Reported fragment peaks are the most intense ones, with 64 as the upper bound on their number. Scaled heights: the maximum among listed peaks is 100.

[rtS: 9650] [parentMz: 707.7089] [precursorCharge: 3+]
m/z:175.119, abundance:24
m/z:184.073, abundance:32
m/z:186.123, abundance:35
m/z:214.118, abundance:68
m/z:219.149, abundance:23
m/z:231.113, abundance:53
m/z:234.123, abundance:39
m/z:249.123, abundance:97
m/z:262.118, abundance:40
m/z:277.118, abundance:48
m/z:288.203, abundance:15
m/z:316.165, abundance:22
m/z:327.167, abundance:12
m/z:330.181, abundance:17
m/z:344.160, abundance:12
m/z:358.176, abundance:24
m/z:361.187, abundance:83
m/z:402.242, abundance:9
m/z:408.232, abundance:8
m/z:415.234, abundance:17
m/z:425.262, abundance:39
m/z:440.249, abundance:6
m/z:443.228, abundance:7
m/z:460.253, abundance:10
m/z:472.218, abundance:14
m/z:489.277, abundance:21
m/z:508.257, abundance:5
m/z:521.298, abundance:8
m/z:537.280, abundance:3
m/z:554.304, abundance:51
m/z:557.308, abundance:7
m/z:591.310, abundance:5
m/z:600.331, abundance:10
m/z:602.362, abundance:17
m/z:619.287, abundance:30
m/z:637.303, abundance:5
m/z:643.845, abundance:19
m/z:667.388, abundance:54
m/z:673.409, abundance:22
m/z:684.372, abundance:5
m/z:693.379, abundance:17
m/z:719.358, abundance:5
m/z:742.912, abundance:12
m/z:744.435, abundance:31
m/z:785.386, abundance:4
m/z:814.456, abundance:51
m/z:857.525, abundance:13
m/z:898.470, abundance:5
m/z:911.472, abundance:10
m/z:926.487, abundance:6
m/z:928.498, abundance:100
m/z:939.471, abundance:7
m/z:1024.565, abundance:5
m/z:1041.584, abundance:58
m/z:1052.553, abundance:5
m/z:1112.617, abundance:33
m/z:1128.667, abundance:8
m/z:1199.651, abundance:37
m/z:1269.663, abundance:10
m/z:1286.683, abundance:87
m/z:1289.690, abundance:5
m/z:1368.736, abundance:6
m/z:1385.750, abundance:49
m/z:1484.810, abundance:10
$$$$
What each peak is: y1 (175.12); y2 (288.20); y3 (425.26); y4 (554.30); y5 (667.39); y6 (814.46); y7 (928.50); y8 (1041.58); y8^2 (521.30); y9 (1112.62); y10 (1199.65); y10^2 (600.33); y11 (1286.68); y11^2 (643.85); y12 (1385.75); y12^2 (693.38); y13 (1484.81); y13^2 (742.91); b2 (277.12); b5 (637.30); y3-17 (408.23); y4-17 (537.28); y7-17 (911.47); y8-17 (1024.57); y11-17 (1269.66); y12-17 (1368.74); y12-18^2 (684.37); b3-18 (358.18); b4-18 (472.22); b5-18 (619.29); a2 (249.12); NF-28 internal (234.12); NF internal (262.12); VNFV internal (460.25)
Candidates:
* EFVNFVVSSALNFIEHLR [firm]
Chemical formula: C99H149N25O27; Theoretical neutral mass: 2120.1055 Da; Bond coverage: 14 of 17; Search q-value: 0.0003; Protein match: Apolipoprotein B-100 isoform X1 (apobb.1, A0A1S3M8X5); Measured neutral mass: 2120.105 Da
Probable second peptide in the scan: NVFFSPLSVSLALAALSVGAR (3+), giving b2 (214.12); b3 (361.19); y4 (402.24); y5 (489.28); b4 (508.26); y6 (602.36); y8 (744.44); y12 (1128.67)

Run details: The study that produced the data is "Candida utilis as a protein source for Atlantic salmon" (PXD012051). Sample: Salmo salar. Proteins were cut into peptides with trypsin. The instrument used was Q Exactive.